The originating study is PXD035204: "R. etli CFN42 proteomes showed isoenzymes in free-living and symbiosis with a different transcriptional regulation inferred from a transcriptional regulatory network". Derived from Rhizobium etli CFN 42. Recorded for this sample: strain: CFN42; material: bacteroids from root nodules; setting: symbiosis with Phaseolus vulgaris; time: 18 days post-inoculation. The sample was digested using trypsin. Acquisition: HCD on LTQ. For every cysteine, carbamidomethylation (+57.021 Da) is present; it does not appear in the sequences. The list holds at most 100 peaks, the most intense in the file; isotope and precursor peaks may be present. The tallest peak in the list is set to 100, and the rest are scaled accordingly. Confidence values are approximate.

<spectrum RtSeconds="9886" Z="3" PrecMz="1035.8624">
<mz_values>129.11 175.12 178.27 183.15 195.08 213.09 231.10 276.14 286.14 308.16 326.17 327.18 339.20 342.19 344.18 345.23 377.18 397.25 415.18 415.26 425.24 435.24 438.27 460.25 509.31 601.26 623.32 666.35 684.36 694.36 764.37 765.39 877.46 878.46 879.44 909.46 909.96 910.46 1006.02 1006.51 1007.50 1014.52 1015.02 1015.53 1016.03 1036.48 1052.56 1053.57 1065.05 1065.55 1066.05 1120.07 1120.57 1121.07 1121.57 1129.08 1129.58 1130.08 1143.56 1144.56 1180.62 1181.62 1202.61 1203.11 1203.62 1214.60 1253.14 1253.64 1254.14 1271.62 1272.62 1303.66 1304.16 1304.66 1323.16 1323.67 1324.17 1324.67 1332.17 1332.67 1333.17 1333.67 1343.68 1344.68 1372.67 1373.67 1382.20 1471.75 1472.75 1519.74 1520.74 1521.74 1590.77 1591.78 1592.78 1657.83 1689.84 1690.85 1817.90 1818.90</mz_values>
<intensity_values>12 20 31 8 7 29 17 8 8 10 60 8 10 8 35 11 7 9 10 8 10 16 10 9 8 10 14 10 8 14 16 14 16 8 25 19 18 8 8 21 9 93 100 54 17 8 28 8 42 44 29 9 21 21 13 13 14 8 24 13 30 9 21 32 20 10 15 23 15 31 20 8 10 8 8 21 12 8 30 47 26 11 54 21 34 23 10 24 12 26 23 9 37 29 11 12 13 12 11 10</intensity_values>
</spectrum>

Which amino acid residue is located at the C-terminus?
Arginine, R.

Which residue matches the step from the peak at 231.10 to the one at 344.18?
Here the gap is 113.08, a match for leucine or isoleucine (L/I) with its residue mass of 113.08.

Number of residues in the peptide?
Its length is 29 residues.

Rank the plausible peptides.
ETLVGTTFQTPIGAVAFTGAHELSQNPYR (firm)

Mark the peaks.
175.12	y1
213.09	b2-H2O
231.10	b2
276.14	int(FQ)
326.17	b3-H2O
327.18	b3-H2O+i
339.20	int(PIGA)
344.18	b3
377.18	int(TFQ)
425.24	b4-H2O
435.24	y3
438.27	int(PIGAV)
509.31	int(PIGAVA)
684.36	b7-H2O
764.37	y6
877.46	y7
878.46	y7+i
909.46	y17^2
909.96	y17^2+i
910.46	y17^2+2i
1006.02	y19-NH3^2
1006.51	y8
1007.50	y8+i
1014.52	y19^2
1015.02	y19^2+i
1015.53	y19^2+2i
1016.03	y19^2+3i
1065.05	y20^2
1065.55	y20^2+i
1066.05	y20^2+2i
1120.07	y21-H2O^2
1120.57	y21-NH3^2
1121.07	y21-NH3^2+i
1121.57	y21-NH3^2+2i
1129.08	y21^2
1129.58	y21^2+i
1130.08	y21^2+2i
1143.56	y9
1144.56	y9+i
1202.61	y22^2
1203.11	y22^2+i
1203.62	y22^2+2i
1214.60	y10
1253.14	y23^2
1253.64	y23^2+i
1254.14	y23^2+2i
1271.62	y11
1272.62	y11+i
1303.66	y24^2
1304.16	y24^2+i
1304.66	y24^2+2i
1323.16	y25-H2O^2
1323.67	y25-NH3^2
1324.17	y25-NH3^2+i
1324.67	y25-NH3^2+2i
1332.17	y25^2
1332.67	y25^2+i
1333.17	y25^2+2i
1333.67	y25^2+3i
1372.67	y12
1373.67	y12+i
1519.74	y13
1520.74	y13+i
1521.74	y13+2i
1590.77	y14
1591.78	y14+i
1592.78	y14+2i
1689.84	y15
1690.85	y15+i
1817.90	y17
1818.90	y17+i

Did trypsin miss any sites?
The peptide contains none.

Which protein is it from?
Amino acid ABC transporter, substrate-binding protein (RHE_CH02269, Q2K7Y7), residues 315 to 343.

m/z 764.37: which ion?
The ion at m/z 764.37 is y6, corresponding to the last 6 residues (SQNPYR), charge 1+.

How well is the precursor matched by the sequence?
With a calculated m/z of 1035.8595, the error comes to +2.8 ppm.